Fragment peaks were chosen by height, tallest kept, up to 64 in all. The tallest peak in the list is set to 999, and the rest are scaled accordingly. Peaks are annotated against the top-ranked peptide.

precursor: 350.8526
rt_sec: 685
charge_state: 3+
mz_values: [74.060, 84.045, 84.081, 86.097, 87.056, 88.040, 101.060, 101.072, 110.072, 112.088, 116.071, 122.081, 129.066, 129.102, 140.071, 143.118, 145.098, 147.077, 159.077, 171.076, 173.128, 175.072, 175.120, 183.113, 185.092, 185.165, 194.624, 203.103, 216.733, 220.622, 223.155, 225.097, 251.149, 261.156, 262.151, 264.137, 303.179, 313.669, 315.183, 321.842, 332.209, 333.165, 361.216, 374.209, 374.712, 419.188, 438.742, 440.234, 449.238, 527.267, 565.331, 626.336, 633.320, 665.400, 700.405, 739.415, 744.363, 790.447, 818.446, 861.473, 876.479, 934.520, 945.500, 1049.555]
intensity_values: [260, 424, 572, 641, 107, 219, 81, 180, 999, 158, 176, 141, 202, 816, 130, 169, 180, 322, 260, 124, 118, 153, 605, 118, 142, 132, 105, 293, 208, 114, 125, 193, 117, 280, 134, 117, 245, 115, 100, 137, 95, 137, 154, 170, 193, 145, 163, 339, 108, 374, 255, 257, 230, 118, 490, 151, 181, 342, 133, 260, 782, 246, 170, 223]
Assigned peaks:
immonium Q-NH3: 84.045
immonium L/I: 86.097
immonium Q: 101.072
immonium H: 110.072
immonium R-NH3: 112.088
a2+: 147.077
b2+: 175.072
y1+: 175.120
y3++: 220.622
y4++: 264.137
y2+: 303.179
y5++: 313.669
y8+++: 321.842
y7++: 438.742
y3+: 440.234
y4+: 527.267
y5+: 626.336
y6+: 739.415
y7+: 876.479
y8-H2O+: 945.500
Likeliest peptide: SSHLVSHQR
Confidence in the match: 0.99
Other contenders: none
Modified residues: none
Chemical formula: C43H71N17O14
Calculated mass: 1049.5366 Da
Explained intensity: 42%
Bond coverage: 8 of 8
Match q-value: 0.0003
Measured neutral mass: 1049.536 Da
Order not fixed by the main ion series: none

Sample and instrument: Organism: Homo sapiens. Recorded for this sample: extract: MHC class I immunoprecipitated peptides. No digest: the peptides were measured without adding a protease. Analysis was carried out on orbitrap.